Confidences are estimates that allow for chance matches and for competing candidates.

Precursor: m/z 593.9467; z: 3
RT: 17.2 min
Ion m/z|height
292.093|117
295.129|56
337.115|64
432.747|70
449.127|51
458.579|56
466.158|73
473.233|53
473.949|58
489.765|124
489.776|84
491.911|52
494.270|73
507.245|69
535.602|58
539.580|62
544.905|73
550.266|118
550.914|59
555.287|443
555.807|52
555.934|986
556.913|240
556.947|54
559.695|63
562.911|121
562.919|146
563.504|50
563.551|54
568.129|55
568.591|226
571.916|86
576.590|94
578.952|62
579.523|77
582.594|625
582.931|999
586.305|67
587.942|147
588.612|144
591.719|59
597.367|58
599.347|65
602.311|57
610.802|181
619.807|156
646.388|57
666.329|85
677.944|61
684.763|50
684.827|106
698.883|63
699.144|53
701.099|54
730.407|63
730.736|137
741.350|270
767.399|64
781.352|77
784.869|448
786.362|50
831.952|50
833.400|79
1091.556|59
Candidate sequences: {"NPSNEEMNAKKIEFE": "very high, 99%"}
Chemical formula: C75H118N20O28S; Calculated mass: 1778.8145 Da; Precursor mass error: +2.1 ppm; Explained intensity: 35%; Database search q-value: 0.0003; Residues the ladder does not order: N4-E5, A9-E13, F14-E15
Marked peaks: 295.129 = y2 | 432.747 = y7++ | 489.765 = y8++ | 555.287 = y9++ | 555.934 = y14+++ | 587.942 = precursor-H2O+++ | 610.802 = y10-H2O++ | 619.807 = y10++ | 741.350 = y12++ | 784.869 = y13++ | 833.400 = y14++ | 1091.556 = y9-H2O

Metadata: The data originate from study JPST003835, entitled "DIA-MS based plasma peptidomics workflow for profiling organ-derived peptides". Sample source (organism): Mus musculus. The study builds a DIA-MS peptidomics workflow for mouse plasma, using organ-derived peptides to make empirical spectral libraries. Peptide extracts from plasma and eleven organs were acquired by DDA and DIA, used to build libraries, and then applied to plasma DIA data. Recorded for this sample: material: muscle; extract: endogenous peptide extract. No protease was used to prepare these peptides. These spectra were measured on timsTOF HT.